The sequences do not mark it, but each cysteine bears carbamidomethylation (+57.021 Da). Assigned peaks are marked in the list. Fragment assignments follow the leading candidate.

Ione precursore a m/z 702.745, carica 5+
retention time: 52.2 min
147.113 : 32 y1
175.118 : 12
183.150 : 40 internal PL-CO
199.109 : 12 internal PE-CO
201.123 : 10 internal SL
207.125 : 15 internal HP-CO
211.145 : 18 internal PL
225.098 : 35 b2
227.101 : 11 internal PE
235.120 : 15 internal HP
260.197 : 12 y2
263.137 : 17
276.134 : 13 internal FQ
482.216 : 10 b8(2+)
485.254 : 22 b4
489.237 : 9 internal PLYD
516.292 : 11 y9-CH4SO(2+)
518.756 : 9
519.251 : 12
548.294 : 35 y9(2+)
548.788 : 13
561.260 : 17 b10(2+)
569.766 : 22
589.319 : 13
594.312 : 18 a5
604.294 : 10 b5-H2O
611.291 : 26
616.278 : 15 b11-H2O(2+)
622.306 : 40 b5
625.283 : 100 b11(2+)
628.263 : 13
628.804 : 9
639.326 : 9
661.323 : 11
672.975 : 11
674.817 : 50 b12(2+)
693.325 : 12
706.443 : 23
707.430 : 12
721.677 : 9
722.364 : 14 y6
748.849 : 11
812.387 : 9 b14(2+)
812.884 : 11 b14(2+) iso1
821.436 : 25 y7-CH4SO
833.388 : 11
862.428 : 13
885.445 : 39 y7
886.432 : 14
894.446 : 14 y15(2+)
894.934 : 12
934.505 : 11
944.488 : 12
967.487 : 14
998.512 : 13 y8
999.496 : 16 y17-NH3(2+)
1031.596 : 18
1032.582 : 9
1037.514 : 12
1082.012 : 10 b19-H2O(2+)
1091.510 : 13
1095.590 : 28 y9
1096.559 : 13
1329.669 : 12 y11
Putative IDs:
- HSLFHPEDTGQVFQVSHSFPHPLYDM[Oxidation]SLLK [almost certain, 99%]
PTMs: oxidation on M26
Source protein: Prostate-specific antigen (KLK3, P07288)
Position in protein: 78-107
Species: Homo sapiens
Precursor neutral mass: 3508.689 Da

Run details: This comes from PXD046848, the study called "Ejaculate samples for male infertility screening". The sample originates from Homo sapiens. enzyme=trypsin. Data acquired on Q Exactive HF.